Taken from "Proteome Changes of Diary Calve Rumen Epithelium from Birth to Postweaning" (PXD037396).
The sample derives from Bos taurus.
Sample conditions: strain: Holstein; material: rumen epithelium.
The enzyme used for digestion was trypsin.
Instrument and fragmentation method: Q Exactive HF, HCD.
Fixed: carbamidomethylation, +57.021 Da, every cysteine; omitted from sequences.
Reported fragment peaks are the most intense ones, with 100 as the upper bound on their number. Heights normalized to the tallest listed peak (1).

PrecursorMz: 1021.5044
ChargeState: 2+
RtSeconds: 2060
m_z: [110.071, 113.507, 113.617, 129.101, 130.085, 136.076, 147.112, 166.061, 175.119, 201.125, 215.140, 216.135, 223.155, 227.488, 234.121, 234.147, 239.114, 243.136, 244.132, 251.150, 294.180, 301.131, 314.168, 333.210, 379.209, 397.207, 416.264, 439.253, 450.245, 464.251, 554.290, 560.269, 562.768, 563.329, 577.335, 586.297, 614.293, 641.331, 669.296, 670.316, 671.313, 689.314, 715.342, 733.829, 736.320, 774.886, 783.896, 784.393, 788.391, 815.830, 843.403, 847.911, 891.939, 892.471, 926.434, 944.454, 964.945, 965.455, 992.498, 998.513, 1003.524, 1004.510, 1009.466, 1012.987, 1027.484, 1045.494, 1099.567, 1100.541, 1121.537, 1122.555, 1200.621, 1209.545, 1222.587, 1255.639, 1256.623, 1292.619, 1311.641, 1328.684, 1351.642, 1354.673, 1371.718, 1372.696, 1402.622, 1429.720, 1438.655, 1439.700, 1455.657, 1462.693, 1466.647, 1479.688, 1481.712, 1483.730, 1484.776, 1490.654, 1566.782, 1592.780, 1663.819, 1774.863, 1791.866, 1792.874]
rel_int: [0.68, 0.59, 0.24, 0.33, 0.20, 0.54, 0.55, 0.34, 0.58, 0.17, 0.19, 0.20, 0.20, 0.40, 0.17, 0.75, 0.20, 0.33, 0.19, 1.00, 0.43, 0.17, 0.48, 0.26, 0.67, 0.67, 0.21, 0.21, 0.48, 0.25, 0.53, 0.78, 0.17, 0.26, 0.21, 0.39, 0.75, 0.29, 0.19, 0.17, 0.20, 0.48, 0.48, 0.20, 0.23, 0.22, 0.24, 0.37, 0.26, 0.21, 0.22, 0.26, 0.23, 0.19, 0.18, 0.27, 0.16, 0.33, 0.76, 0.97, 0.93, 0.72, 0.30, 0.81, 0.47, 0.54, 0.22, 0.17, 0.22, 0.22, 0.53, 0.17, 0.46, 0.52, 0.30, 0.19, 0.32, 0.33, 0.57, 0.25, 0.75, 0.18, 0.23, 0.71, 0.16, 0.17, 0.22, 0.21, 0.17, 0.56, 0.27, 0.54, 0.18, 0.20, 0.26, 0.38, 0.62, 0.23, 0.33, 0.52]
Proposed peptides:
* LHQALQETEPNYQALMR (secure, 99%)
Modifications: none
Calculated mass: 2041.0051 Da
Mass error: -5.3 ppm
Bond coverage: 9 of 16
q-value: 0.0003
From protein: Annexin A9 (ANXA9, Q3ZC08)
Position in protein: 279-295
Protein's organism: Bos taurus
Peak labels:
110.071: H immonium
136.076: Y immonium
175.119: y1
223.155: a2
251.150: b2
379.209: b3
450.245: b4
563.329: b5
992.498: y8
1012.987: precursor-NH3++
1121.537: y9
1222.587: y10
1351.642: y11
1479.688: y12
1592.780: y13
1663.819: y14
1791.866: y15
1792.874: y15 isotope